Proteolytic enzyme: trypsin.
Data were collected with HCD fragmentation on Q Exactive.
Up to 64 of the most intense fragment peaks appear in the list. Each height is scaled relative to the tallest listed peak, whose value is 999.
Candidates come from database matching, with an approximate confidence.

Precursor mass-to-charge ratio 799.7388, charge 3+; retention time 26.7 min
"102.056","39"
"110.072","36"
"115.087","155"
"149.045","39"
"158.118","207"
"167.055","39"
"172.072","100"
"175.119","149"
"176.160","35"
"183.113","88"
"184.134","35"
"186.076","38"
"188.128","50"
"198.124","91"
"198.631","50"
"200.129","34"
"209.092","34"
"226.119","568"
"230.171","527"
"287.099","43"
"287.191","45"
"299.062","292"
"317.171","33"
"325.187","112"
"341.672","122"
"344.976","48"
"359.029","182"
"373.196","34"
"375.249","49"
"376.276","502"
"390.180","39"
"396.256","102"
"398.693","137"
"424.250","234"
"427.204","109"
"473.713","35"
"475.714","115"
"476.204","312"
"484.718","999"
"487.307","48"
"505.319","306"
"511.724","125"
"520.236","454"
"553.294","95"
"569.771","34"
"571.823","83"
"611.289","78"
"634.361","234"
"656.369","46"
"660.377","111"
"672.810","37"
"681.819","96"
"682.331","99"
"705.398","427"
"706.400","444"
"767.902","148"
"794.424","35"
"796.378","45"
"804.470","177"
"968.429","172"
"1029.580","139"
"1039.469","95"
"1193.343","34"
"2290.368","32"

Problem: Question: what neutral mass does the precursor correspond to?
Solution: Result 2396.195 Da; calc: (m/z − 1.00728) × 3.

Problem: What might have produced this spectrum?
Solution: (+229.16)-GHEENGDAVTEPQVAEEK(+229.16) (99%)

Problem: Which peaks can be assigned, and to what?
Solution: imm E at 102.056, imm H at 110.072, internal NG at 172.072, internal PQ-CO at 198.124, internal PQ at 226.119, tag ion at 230.171, internal NGD at 287.099, b1 at 287.191, internal PQV at 325.187, b4(2+) at 341.672, y1 at 376.276, b5-NH3(2+) at 390.180, a2 at 396.256, b5(2+) at 398.693, b2 at 424.250, b6(2+) at 427.204, b7-H2O(2+) at 475.714, b7-NH3(2+) at 476.204, b7(2+) at 484.718, y2-H2O at 487.307, y2 at 505.319, b8-NH3(2+) at 511.724, b8(2+) at 520.236, b3 at 553.294, b9(2+) at 569.771, b10-H2O(2+) at 611.289, y3 at 634.361, b4 at 682.331, y4 at 705.398, b5 at 796.378, y5 at 804.470, b7 at 968.429, y7 at 1029.580, b8 at 1039.469